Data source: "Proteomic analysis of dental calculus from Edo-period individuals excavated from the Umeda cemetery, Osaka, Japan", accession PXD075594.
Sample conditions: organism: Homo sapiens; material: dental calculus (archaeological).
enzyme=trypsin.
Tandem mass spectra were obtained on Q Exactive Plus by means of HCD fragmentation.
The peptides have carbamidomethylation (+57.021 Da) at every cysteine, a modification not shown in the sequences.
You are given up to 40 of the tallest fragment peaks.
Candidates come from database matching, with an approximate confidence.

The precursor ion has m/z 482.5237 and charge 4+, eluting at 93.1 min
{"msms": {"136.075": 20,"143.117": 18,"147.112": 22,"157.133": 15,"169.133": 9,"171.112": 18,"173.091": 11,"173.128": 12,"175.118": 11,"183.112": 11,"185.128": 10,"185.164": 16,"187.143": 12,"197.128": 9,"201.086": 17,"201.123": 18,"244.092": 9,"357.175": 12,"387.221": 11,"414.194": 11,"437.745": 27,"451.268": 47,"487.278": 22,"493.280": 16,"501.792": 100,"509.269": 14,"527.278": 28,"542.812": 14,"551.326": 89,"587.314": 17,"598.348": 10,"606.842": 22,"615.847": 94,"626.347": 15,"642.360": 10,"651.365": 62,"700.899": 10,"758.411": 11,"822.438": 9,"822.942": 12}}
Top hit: LGLGADVAQ[Deamidated]VTGALRSGRGK
Confidence in the match: 0.99
PTMs: deamidation on Q9
Precursor error: +0.5 ppm
Cleavages seen: 10 of 19
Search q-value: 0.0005
Measured neutral mass: 1926.066 Da
Stretches of unproven order: L1-G2, G4-A5, G12-G19
Annotated peaks: 143.117 (a2), 147.112 (y1), 157.133 (int AL-CO), 171.112 (b2), 173.091 (int AQ[Deamidated]-CO), 173.128 (int VT-CO), 183.112 (int VT-H2O), 185.128 (int AL), 201.086 (int AQ[Deamidated]), 201.123 (int VT), 244.092 (int GAD), 357.175 (int LGAD), 451.268 (y9²⁺), 493.280 (y10-NH3²⁺), 501.792 (y10²⁺), 509.269 (b6-H2O), 527.278 (b6), 542.812 (y11-NH3²⁺), 551.326 (y11²⁺), 606.842 (y12-H2O²⁺), 615.847 (y12²⁺), 626.347 (b7), 642.360 (y13-H2O²⁺), 651.365 (y13²⁺), 700.899 (y14²⁺), 758.411 (y15²⁺), 822.438 (y17²⁺), 822.942 (y17²⁺ 13C)